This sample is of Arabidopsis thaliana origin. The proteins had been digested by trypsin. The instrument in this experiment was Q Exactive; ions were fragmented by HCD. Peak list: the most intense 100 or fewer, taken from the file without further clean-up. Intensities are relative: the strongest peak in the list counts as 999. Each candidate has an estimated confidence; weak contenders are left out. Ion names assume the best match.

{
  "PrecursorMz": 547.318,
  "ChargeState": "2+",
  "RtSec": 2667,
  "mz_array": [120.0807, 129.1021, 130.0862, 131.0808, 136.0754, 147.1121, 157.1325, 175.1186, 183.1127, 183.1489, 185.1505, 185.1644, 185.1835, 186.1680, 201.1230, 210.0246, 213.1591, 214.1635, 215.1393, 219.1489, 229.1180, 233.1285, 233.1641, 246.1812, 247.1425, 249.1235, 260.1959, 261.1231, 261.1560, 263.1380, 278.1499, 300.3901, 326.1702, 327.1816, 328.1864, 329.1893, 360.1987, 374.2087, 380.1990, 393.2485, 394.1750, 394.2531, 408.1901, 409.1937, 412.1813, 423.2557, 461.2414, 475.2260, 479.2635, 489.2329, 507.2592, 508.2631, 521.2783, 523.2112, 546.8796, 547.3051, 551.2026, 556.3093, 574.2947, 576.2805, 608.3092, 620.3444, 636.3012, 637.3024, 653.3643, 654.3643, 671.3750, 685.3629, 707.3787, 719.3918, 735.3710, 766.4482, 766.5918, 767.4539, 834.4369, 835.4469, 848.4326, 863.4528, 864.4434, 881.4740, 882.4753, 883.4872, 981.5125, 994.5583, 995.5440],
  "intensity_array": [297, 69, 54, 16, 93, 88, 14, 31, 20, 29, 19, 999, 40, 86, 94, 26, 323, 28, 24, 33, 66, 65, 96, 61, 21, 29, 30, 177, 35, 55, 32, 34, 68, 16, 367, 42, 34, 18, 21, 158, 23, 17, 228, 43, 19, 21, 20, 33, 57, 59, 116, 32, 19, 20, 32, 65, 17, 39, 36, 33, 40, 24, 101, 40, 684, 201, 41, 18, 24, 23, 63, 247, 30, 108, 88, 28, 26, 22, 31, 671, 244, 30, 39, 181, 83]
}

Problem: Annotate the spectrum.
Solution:
147.1121: y1
246.1812: y2
393.2485: y3
556.3093: y4
653.3643: y5
327.1816: y5(2+)
766.4482: y6
881.4740: y7
994.5583: y8
213.1591: b2
328.1864: b3
129.1021: y1-18
130.0862: y1-17
864.4434: y7-17
423.2557: b4-18
185.1644: a2
201.1230: int. LD-28
219.1489: int. FV-28
229.1180: int. LD
233.1285: int. PY-28
247.1425: int. FV
261.1231: int. PY
326.1702: int. DLP
374.2087: int. LPY
408.1901: int. PYF
489.2329: int. DLPY
507.2592: int. PYFV
521.2783: int. LPYF
120.0807: Imm-F
136.0754: Imm-Y
186.1680: a2 M+1
214.1635: b2 M+1
329.1893: b3 M+1
394.2531: y3 M+1
409.1937: int. PYF M+1
508.2631: int. PYFV M+1
654.3643: y5 M+1
767.4539: y6 M+1
882.4753: y7 M+1

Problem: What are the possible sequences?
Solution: VLDLPYFVK - very high

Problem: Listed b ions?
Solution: b2 and b3.

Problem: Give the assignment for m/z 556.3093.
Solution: The peak at m/z 556.3093 belongs to y4, i.e. the last 4 residues (YFVK), charge 1+.

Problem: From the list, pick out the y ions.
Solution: y1, y2, y3, y4, y5, y6, y7 and y8.